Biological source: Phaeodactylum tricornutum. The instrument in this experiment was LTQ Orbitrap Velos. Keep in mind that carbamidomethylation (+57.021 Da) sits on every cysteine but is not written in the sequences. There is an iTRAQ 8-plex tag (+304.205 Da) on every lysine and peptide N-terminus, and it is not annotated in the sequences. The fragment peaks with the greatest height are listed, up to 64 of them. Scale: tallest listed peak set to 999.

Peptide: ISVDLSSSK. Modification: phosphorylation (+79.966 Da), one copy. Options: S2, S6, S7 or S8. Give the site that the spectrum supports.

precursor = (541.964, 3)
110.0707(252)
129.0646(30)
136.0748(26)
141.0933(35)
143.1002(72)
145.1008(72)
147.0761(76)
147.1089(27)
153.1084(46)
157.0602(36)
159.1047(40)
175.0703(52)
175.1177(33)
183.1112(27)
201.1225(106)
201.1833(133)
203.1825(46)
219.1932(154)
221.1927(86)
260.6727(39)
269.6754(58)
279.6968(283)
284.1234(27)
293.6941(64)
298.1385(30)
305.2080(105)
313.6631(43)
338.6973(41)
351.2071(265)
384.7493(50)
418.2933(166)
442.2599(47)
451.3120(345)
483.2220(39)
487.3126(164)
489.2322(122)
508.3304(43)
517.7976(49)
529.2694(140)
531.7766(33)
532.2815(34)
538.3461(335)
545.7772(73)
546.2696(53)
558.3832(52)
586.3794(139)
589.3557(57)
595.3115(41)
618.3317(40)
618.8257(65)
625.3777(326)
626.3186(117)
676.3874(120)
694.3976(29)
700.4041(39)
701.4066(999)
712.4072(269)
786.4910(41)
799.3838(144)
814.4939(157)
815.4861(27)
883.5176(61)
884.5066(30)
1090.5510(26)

Ion(s) y4 at 712.4072 and b4 at 799.3838: match for S2, no match for S6. For y3 at 625.3777, y4 at 712.4072 and b4 at 799.3838, S2 gives a match and placement on S7 gives none. S2 accounts for y2 at 538.3461, y3 at 625.3777 and y4 at 712.4072, which S8 cannot do. IS[Phospho]VDLSSSK, with S2 as the site.

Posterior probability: 99%
Peak assignments: {"y1": 451.3120, "y2": 538.3461, "y2(2+)": 269.6754, "y3": 625.3777, "y4": 712.4072, "b1": 418.2933, "b4": 799.3838, "y2-H2O(2+)": 260.6727, "y4-H2O": 694.3976, "b2-H3PO4": 487.3126, "b3-H3PO4": 586.3794, "b4-H3PO4": 701.4066, "b5-H3PO4": 814.4939, "int SS-CO": 147.0761, "int SS-H2O": 157.0602, "int SS": 175.0703, "int LS-H2O": 183.1112, "int LS": 201.1225, "intact tag": 305.2080, "b5-H3PO4 iso1": 815.4861}